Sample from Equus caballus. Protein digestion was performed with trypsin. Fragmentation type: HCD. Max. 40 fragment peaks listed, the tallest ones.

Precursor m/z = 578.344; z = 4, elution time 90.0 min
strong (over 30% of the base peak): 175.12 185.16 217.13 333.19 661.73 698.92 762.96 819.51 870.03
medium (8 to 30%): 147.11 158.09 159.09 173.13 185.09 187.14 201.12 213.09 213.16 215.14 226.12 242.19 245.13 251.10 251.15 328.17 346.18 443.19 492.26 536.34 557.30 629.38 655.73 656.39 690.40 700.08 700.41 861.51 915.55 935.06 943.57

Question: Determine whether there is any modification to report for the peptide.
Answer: No, there is none to report.

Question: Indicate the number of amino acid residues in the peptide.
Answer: Its length is 20 residues.

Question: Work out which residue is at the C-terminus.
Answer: Arginine, i.e. R.

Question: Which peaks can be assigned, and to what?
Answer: 158.09 -> y1-17; 175.12 -> y1; 185.09 -> int DP-28; 185.16 -> a2; 187.14 -> int TI-28; 213.09 -> int DP; 213.16 -> b2; 215.14 -> int TI; 217.13 -> int PF-28; 242.19 -> int IK; 245.13 -> int PF; 328.17 -> int PFT-18; 333.19 -> y3; 346.18 -> int PFT; 536.34 -> y9^2+; 629.38 -> y16^3+; 661.73 -> y17^3+; 690.40 -> y12-17^2+; 698.92 -> y12^2+; 700.08 -> y18^3+; 700.41 -> y18^3+ M+1; 762.96 -> y13^2+; 819.51 -> y14^2+; 861.51 -> y15-17^2+; 870.03 -> y15^2+; 935.06 -> y16-17^2+; 943.57 -> y16^2+

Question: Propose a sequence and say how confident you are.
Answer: VLDPFTIKPLDRKLILDSAR [confident, 99%]

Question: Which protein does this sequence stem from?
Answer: Transketolase (TKT, A0A9L0SW60), residues 531 to 550 (not unique: other genes encoding it, 1).